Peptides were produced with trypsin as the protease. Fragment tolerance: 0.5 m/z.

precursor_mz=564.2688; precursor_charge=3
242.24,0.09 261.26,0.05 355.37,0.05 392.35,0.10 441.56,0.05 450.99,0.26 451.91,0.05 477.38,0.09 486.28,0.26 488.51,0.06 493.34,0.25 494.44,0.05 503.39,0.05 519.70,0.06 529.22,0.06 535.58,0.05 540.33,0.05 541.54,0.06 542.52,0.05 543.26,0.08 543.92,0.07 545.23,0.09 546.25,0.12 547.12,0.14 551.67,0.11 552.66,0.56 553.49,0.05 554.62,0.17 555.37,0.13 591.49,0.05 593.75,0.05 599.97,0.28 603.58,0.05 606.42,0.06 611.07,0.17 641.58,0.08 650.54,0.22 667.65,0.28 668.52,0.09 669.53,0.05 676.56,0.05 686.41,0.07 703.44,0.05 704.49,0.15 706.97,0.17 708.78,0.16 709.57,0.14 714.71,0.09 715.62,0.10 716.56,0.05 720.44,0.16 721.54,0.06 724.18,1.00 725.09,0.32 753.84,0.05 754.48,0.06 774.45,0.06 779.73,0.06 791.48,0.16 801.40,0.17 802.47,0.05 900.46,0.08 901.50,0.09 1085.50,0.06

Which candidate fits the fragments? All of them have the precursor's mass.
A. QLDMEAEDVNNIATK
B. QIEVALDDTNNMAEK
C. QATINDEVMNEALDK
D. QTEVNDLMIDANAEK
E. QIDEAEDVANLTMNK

Candidate E, QIDEAEDVANLTMNK. Matched fragment ions of the b and y series: 5 for A, 5 for B, 0 for C, 0 for D and 16 for E.

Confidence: near certain
Interpreted peaks: 599.97 is b11 2+ | 486.28 is b4 | 450.99 is b8 2+ | 493.34 is y4 | 650.54 is b12 2+ | 706.97 is b13-H2O 2+ | 801.40 is b7 | 720.44 is y6 | 791.48 is y7 | 392.35 is y3 | 477.38 is b9-H2O 2+ | 242.24 is b2 | 543.26 is b10 2+ | 900.46 is b8 | 686.41 is b6 | 1085.50 is b10 | 606.42 is y5 | 721.54 is y6 M+1 | 774.45 is y7-NH3 | 603.58 is y11 2+ | 802.47 is b7 M+1 | 261.26 is y2 | 703.44 is y6-NH3 | 494.44 is y4 M+1 | 503.39 is y9 2+ | 540.33 is b5-NH3